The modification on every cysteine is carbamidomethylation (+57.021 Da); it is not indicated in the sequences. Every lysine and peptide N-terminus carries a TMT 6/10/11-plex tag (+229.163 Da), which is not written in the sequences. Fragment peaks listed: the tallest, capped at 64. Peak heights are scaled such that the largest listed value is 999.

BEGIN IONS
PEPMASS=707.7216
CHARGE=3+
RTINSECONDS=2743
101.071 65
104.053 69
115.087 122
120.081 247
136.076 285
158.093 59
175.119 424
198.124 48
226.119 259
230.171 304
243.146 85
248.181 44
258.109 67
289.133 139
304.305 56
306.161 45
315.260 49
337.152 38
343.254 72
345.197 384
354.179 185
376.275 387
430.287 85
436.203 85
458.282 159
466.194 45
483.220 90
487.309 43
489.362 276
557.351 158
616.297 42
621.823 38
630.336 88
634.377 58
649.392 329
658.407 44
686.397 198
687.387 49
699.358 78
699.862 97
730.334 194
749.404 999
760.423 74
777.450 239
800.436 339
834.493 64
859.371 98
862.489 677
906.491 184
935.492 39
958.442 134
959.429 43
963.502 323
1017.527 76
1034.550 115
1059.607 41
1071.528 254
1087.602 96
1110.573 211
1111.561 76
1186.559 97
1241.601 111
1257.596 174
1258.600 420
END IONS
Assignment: ISGFDLPQQEQCLK
P(correct): 0.99
Other candidates: -
Modifications: only the fixed ones; Chemical formula: C88[13C]8H155N21[15N]2O28S; Theoretical neutral mass: 2120.1342 Da; Cleavages seen: 12 of 13; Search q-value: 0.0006; Organism: Rattus norvegicus; Measured neutral mass: 2120.143 Da
Marked peaks:
* 749.404 = b5
* 862.489 = b6
* 376.275 = y1
* 649.392 = y3
* 230.171 = whole tag
* 489.362 = y2
* 120.081 = imm(F)
* 777.450 = y4
* 354.179 = internal PQQ
* 906.491 = y5
* 1034.550 = y6
* 1087.602 = b8
* 483.220 = internal PQQE
* 630.336 = y8 2+
* 430.287 = b2
* 1017.527 = y6-NH3
* 760.423 = y4-NH3
* 343.254 = b1
* 101.071 = imm(Q)
* 834.493 = a6
* 634.377 = b4
* 315.260 = a1
* 487.309 = b3
* 1059.607 = a8
* 621.823 = y8-NH3 2+

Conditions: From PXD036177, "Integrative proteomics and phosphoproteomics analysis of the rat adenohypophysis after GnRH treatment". Species sampled: Rattus norvegicus. Peptides were produced with trypsin as the protease. Setup: Q Exactive HF, HCD.